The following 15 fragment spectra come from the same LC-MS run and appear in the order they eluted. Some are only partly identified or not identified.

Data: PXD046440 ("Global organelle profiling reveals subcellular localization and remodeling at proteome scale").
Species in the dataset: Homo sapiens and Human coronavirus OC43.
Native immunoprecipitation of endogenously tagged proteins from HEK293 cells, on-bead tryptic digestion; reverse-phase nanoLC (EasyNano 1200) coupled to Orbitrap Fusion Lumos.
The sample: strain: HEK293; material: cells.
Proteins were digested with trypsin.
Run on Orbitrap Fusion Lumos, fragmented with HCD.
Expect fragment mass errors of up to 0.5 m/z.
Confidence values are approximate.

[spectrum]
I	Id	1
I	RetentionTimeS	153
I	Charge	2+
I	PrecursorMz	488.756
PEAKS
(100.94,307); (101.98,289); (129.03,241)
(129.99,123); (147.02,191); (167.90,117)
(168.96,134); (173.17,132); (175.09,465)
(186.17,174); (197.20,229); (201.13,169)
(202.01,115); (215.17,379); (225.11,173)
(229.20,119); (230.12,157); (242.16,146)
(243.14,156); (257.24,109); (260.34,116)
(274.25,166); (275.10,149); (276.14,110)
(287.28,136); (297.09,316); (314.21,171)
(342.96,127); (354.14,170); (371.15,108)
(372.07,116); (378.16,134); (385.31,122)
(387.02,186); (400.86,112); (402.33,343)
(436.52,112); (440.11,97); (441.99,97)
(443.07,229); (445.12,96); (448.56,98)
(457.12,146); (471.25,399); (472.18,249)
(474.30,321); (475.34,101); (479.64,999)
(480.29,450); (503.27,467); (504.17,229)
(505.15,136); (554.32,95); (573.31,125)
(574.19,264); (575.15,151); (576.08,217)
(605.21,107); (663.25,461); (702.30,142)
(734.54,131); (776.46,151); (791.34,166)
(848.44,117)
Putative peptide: EIEMAQKK [toss-up]
Matched peaks: y1 at 147.02, y4 at 474.30, y5 at 605.21, y6 at 734.54, b2 at 243.14, b3 at 372.07, b4 at 503.27, b5 at 574.19, b6 at 702.30, y1-H2O at 129.03, y2-H2O at 257.24, y3-H2O at 385.31, b2-H2O at 225.11, b3-H2O at 354.14, a2 at 215.17, parent-H2O++ at 479.64, y4 isotope at 475.34

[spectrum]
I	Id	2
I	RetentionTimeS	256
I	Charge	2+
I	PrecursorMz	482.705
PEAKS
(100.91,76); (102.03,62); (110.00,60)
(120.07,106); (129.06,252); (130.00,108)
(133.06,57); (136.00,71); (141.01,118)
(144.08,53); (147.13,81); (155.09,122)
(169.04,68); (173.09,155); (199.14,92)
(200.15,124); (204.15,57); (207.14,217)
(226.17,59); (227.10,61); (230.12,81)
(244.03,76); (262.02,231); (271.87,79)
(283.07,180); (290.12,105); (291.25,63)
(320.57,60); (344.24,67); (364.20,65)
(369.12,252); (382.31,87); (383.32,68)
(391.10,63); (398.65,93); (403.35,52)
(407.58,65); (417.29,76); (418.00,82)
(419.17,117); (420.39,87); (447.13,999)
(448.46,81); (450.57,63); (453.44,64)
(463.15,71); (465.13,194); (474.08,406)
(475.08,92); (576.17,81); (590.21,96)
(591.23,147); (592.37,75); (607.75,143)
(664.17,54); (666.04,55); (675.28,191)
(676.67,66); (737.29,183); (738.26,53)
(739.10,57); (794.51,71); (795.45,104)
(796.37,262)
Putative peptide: C[Carbamidomethyl]EVNAEDK [very likely]
Matched peaks: y1 at 147.13, y3 at 391.10, y5 at 576.17, y6 at 675.28, b2 at 290.12, y1-H2O at 129.06, y2-H2O at 244.03, a1 at 133.06, y2 or a2 at 262.02, parent-H2O++ at 474.08

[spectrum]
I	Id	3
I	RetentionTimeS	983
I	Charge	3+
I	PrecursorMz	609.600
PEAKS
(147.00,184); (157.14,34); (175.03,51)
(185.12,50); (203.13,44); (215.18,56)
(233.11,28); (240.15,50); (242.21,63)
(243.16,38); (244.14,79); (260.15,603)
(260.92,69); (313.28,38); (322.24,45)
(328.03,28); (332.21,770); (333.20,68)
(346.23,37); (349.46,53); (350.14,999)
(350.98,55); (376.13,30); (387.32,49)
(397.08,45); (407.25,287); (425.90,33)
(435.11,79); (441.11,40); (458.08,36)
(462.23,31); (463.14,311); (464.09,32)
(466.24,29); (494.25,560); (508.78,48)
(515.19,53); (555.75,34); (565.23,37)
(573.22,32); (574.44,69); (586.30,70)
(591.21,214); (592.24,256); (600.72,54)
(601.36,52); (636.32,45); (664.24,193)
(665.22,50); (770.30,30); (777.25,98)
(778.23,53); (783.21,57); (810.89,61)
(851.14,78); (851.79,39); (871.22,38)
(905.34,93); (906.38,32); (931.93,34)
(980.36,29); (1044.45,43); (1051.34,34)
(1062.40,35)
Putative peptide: AASM[Oxidation]HC[Carbamidomethyl]QELM[Oxidation]ATGYPK [very likely]
Matched peaks: y1 at 147.00, y2 at 244.14, y3 at 407.25, y5 at 565.23, y6 at 636.32, b8++ at 466.24, b9 at 1044.45

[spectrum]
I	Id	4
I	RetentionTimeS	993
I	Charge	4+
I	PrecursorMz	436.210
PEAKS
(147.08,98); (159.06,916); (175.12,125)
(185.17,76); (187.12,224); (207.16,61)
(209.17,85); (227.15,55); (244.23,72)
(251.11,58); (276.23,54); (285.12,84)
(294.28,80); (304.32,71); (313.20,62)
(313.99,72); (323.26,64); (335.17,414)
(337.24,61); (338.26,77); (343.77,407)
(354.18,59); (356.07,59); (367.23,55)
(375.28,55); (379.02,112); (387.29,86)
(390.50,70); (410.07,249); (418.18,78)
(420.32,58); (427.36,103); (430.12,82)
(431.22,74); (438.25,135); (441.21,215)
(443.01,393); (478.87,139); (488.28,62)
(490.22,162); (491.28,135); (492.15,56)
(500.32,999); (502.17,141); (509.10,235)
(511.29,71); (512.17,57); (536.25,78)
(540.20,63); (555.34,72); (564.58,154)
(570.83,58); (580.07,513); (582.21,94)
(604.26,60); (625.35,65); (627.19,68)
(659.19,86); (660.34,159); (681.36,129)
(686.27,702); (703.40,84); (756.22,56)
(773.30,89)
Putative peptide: RFHWEQDQIAHM[Oxidation]K [near certain]
Matched peaks: y1 at 147.08, y2 at 294.28, y4 at 502.17, y7++ at 430.12, b2 at 304.32, b3 at 441.21, b4 at 627.19, b5 at 756.22, b5++ at 379.02, b6++ at 443.01, b7++ at 500.32, b8++ at 564.58, imm(W) at 159.06

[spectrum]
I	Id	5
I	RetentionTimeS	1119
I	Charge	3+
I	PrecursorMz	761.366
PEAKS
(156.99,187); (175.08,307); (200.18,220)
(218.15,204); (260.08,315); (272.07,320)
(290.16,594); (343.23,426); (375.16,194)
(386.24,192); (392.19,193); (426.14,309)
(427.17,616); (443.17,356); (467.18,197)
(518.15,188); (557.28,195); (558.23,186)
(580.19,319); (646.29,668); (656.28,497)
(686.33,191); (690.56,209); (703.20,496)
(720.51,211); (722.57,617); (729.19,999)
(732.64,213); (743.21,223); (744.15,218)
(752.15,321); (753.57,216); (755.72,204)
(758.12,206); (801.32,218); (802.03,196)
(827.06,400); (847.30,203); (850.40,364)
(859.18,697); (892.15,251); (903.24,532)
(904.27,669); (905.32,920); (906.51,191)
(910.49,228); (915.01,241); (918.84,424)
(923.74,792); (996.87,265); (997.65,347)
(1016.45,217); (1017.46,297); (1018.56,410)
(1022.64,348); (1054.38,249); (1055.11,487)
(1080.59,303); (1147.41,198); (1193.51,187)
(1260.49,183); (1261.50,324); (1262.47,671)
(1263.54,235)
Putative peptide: SSDFEDSAHLM[Oxidation]QPVHNKPVK [near certain]
Matched peaks: y3 at 343.23, y8 at 918.84, y10 at 1193.51, y13++ at 758.12, y14++ at 801.32, y15++ at 859.18, y16++ at 923.74, y19+++ at 732.64, b2 at 175.08, b3 at 290.16, y6 or y12++ at 722.57, parent-H2O+++ at 755.72

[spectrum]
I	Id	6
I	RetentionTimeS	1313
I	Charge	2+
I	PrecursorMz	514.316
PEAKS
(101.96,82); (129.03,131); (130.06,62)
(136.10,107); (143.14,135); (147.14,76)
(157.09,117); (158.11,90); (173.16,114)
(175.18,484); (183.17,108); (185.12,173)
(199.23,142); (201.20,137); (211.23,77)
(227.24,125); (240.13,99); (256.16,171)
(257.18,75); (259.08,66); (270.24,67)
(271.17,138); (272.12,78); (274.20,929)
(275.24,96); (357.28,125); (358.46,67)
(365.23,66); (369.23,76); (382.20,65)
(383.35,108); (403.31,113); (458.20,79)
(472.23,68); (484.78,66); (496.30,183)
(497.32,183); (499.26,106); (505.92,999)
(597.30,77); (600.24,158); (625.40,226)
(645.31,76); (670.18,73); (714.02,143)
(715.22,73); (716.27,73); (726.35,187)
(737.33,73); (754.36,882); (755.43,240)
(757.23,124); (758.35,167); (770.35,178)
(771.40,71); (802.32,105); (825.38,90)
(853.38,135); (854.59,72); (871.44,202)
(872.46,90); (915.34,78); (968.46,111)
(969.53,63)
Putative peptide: RIILEEVR [near certain]
Matched peaks: y1 at 175.18, y2 at 274.20, y3 at 403.31, y5 at 645.31, y6 at 758.35, y7 at 871.44, b2 at 270.24, b3 at 383.35, b4 at 496.30, b5 at 625.40, b6 at 754.36, b7 at 853.38, y1-H2O at 157.09, y2-H2O at 256.16, b3-H2O at 365.23, b6-NH3 at 737.33, a1 at 129.03, a5 at 597.30, a6 at 726.35, b6 isotope at 755.43, y7 isotope at 872.46

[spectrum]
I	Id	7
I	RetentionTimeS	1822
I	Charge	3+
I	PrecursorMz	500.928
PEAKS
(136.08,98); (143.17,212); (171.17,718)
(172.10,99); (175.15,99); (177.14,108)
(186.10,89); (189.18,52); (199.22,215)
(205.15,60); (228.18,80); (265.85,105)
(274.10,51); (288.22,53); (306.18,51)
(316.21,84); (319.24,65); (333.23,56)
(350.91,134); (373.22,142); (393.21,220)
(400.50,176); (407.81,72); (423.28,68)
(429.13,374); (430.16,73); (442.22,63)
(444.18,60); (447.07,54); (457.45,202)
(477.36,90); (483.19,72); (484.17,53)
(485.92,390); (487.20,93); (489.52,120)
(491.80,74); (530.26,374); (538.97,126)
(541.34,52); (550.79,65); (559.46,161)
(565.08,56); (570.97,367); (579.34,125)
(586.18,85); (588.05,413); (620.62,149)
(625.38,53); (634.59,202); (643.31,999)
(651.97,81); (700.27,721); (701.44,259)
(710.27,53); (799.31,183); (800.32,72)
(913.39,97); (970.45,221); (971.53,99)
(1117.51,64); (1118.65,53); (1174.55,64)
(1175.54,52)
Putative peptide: LC[Carbamidomethyl]AWGLASWPLAR [likely]
Matched peaks: y1 at 175.15, y7++ at 400.50, y8 at 913.39, y8++ at 457.45, y9 at 970.45, y9++ at 485.92, b2 at 274.10, b5 at 588.05, b6++ at 350.91, y5-NH3 at 625.38, y9 isotope at 971.53

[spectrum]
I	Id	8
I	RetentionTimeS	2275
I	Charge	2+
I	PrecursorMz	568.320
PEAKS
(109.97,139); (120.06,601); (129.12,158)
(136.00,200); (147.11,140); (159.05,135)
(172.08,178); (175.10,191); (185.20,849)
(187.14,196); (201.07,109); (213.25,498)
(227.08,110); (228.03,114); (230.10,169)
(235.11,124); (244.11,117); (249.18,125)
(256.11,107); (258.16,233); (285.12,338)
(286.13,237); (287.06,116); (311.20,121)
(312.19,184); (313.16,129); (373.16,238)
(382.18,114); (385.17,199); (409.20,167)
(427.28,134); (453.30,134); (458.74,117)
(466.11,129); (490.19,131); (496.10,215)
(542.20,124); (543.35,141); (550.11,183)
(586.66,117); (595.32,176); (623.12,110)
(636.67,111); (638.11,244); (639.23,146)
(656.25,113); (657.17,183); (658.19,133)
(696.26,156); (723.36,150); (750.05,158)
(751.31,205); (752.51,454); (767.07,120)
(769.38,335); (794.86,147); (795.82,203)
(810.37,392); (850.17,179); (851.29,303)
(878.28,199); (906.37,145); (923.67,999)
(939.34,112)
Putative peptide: LVINTVSFDK [near certain]
Matched peaks: y1 at 147.11, y3 at 409.20, y4 at 496.10, y5 at 595.32, y6 at 696.26, y7 at 810.37, y8 at 923.67, b2 at 213.25, y1-H2O at 129.12, y2-H2O at 244.11, a2 at 185.20, imm(F) at 120.06

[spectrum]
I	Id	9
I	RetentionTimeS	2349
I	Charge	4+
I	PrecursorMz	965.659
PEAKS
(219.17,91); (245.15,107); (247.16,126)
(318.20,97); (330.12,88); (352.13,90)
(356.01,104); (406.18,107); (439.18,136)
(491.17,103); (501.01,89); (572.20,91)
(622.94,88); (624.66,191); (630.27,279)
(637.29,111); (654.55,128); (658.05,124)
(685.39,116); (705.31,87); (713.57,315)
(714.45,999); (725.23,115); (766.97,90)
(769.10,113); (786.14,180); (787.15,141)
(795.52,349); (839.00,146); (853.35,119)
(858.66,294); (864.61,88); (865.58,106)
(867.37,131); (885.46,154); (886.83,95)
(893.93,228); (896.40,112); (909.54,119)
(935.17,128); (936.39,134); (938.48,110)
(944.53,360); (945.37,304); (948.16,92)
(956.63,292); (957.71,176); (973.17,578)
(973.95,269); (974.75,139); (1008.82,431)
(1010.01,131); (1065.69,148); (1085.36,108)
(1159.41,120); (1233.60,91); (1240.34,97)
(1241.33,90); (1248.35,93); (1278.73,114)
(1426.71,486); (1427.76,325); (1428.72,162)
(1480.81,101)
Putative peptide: FVAYNEEEEEEDC[Carbamidomethyl]SLAGPNSYPGSTGAAVGAHDAC[Carbamidomethyl]R [very likely]
Matched peaks: y3 at 406.18, y8 at 885.46, y9 at 956.63, y15 at 1426.71, y16++ at 795.52, y17++ at 839.00, y19++ at 944.53, y19+++ at 630.27, y20++ at 973.17, y21++ at 1008.82, b2 at 247.16, b3 at 318.20, b7 at 853.35, y8-H2O at 867.37, y9-H2O at 938.48, a2 at 219.17, y9 isotope at 957.71, y15 isotope at 1427.76

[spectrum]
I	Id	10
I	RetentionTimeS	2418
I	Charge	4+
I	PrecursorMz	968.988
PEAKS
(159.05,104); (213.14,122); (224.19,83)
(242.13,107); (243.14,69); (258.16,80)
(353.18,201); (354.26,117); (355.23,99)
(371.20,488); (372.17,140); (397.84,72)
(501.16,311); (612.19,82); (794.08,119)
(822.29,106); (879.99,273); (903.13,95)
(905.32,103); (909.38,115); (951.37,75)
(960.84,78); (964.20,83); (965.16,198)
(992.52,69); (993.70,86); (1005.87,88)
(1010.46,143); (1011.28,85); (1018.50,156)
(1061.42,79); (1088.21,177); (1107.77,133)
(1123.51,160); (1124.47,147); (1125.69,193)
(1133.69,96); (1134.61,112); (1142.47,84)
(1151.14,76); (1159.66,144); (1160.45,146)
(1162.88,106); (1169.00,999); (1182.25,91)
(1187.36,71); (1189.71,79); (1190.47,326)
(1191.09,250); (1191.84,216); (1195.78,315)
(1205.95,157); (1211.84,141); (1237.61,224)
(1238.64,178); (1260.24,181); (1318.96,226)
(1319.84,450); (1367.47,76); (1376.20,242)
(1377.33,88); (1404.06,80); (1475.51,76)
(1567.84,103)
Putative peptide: LKEELEKHGM[Oxidation]QVPAQAQSTQEEEAGPGDVASPKPLK [toss-up]
Matched peaks: b3 at 371.20, b21++ at 1190.47, b21+++ at 794.08, b23++ at 1318.96, b23+++ at 879.99, b2-H2O at 224.19, b3-H2O at 353.18, b2 or y2-H2O at 242.13, b3 isotope at 372.17

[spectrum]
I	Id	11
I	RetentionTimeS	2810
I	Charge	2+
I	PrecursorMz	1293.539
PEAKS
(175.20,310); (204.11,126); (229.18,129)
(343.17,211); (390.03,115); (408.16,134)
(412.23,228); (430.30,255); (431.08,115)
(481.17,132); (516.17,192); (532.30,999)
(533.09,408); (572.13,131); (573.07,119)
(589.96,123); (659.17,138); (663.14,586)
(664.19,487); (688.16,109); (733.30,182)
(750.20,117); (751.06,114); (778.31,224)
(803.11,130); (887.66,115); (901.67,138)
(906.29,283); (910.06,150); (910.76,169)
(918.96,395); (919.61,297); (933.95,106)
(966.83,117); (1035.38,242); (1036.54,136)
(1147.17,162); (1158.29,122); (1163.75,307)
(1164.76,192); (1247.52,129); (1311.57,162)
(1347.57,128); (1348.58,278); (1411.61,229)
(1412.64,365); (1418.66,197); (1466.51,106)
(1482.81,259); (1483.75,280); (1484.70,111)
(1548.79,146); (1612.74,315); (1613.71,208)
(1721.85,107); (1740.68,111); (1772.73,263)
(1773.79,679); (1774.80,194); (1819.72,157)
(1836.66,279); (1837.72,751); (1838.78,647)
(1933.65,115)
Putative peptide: DINSC[Carbamidomethyl]C[Carbamidomethyl]PQEATM[Oxidation]QEQDMPFLR [near certain]
Matched peaks: y1 at 175.20, y4 at 532.30, y5 at 663.14, y6 at 778.31, y7 at 906.29, y8 at 1035.38, y9 at 1163.75, y11 at 1411.61, y12 at 1482.81, y15 at 1836.66, y15++ at 918.96, b2 at 229.18, b3 at 343.17, b4 at 430.30, b5 at 589.96, b6 at 750.20, y15-NH3 at 1819.72, y15-H2O++ at 910.06, b4-H2O at 412.23, b5-H2O at 572.13, b6-NH3 at 733.30, b10-NH3 at 1158.29, y8 isotope at 1036.54, y9 isotope at 1164.76, y12 isotope at 1483.75

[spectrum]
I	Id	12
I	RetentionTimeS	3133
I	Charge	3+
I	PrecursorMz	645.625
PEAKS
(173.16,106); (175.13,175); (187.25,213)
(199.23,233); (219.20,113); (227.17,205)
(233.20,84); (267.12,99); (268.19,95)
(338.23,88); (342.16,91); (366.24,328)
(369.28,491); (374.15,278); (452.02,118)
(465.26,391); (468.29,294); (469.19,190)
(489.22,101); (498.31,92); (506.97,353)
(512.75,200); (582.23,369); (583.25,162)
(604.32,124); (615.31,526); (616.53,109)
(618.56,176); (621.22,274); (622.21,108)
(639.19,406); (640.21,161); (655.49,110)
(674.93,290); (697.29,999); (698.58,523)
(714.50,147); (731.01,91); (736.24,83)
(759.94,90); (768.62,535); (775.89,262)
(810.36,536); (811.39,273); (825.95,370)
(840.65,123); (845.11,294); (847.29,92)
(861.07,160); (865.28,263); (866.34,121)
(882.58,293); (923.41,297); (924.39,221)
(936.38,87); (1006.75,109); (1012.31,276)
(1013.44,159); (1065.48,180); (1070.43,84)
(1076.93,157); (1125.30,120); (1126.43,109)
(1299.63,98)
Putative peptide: EHQEDPEM[Oxidation]LIDLMYR [near certain]
Matched peaks: y1 at 175.13, y2 at 338.23, y3 at 469.19, y4 at 582.23, y5 at 697.29, y6 at 810.36, y7 at 923.41, y8 at 1070.43, b2 at 267.12, b5 at 639.19, b6 at 736.24, b7 at 865.28, b8 at 1012.31, b8++ at 506.97, b9 at 1125.30, y13-H2O++ at 825.95, b5-H2O at 621.22, b7-H2O at 847.29, y4 isotope at 583.25, b5-H2O isotope at 622.21, b5 isotope at 640.21, y6 isotope at 811.39, b7 isotope at 866.34, y7 isotope at 924.39, b8 isotope at 1013.44

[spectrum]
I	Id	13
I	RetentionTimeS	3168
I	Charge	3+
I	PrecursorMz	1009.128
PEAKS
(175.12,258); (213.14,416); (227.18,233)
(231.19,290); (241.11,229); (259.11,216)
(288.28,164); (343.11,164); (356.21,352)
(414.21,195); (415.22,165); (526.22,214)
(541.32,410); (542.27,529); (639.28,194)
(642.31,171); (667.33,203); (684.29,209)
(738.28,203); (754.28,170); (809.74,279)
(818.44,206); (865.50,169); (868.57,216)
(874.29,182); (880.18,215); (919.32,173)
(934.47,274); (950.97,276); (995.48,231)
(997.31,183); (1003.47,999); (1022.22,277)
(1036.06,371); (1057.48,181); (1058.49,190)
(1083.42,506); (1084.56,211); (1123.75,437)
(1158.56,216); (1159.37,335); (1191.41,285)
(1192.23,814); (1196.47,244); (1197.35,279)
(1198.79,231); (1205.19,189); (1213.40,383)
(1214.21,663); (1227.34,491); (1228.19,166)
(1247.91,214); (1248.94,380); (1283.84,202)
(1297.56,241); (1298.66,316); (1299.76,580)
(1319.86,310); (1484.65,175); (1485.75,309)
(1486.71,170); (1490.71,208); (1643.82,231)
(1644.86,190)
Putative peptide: EEEPDPEEWQLSGDSTLNTNDLTHLR [near certain]
Matched peaks: y1 at 175.12, y2 at 288.28, y3++ at 213.14, y4 at 526.22, y5 at 639.28, y6 at 754.28, y7 at 868.57, y9 at 1083.42, y9++ at 542.27, y10 at 1196.47, y11 at 1297.56, y15 at 1643.82, y18++ at 1036.06, y21++ at 1213.40, y21+++ at 809.74, y23++ at 1319.86, y23+++ at 880.18, b2 at 259.11, b2-H2O at 241.11, a2 at 231.19, parent-H2O+++ at 1003.47, y9 isotope at 1084.56, y15 isotope at 1644.86

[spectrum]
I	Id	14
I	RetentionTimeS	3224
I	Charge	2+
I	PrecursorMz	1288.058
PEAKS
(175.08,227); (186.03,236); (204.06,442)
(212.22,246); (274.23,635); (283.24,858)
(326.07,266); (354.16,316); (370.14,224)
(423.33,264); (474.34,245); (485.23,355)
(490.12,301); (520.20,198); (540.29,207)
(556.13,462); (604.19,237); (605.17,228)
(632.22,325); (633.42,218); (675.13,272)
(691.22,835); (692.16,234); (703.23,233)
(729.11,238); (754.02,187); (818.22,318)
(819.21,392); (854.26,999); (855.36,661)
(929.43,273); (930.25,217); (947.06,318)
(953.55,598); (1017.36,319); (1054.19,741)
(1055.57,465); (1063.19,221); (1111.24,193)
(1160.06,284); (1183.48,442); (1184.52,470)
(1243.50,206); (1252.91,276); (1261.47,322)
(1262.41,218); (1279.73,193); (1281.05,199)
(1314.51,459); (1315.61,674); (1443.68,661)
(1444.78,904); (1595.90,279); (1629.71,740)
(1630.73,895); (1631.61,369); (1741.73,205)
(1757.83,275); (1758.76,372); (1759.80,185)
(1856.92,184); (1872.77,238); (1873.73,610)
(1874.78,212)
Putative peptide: APNASDFDQWEMETVYSNSEVR [near certain]
Matched peaks: y1 at 175.08, y2 at 274.23, y4 at 490.12, y5 at 604.19, y6 at 691.22, y7 at 854.26, y8 at 953.55, y9 at 1054.19, y10 at 1183.48, y11 at 1314.51, y12 at 1443.68, y13 at 1629.71, y14 at 1757.83, y15 at 1872.77, y21++ at 1252.91, b3 at 283.24, b4 at 354.16, b6 at 556.13, b7 at 703.23, b8 at 818.22, b11 at 1261.47, b5-H2O at 423.33, b9-NH3 at 929.43, a4 at 326.07, a7 at 675.13, b11-H2O or y21-H2O++ at 1243.50, y6 isotope at 692.16, y7 isotope at 855.36, b11 isotope at 1262.41, y13 isotope at 1630.73, y14 isotope at 1758.76

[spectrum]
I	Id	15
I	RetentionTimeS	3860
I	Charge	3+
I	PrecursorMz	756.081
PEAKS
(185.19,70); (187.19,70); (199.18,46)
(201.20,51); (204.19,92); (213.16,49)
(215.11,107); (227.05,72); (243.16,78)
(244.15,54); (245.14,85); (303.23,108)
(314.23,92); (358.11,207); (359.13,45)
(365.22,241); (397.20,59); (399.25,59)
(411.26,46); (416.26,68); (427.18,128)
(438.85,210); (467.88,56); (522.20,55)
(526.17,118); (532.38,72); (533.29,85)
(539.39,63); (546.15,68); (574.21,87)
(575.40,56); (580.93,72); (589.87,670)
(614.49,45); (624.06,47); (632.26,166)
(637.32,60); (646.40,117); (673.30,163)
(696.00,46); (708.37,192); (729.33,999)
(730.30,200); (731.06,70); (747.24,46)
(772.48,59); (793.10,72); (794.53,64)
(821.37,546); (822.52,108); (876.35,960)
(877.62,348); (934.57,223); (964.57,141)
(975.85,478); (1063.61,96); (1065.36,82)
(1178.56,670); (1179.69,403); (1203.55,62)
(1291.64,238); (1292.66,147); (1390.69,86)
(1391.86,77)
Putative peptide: HVKEVISQLTRVHGTSSPYK [toss-up]
Matched peaks: y3++ at 204.19, y8 at 876.35, y8++ at 438.85, y12++ at 673.30, y19++ at 1065.36, b3 at 365.22, b7++ at 397.20, b11 at 1291.64, b11++ at 646.40, b12 at 1390.69, b12++ at 696.00, b14++ at 793.10, b11-H2O++ at 637.32, b11 isotope at 1292.66, b12 isotope at 1391.86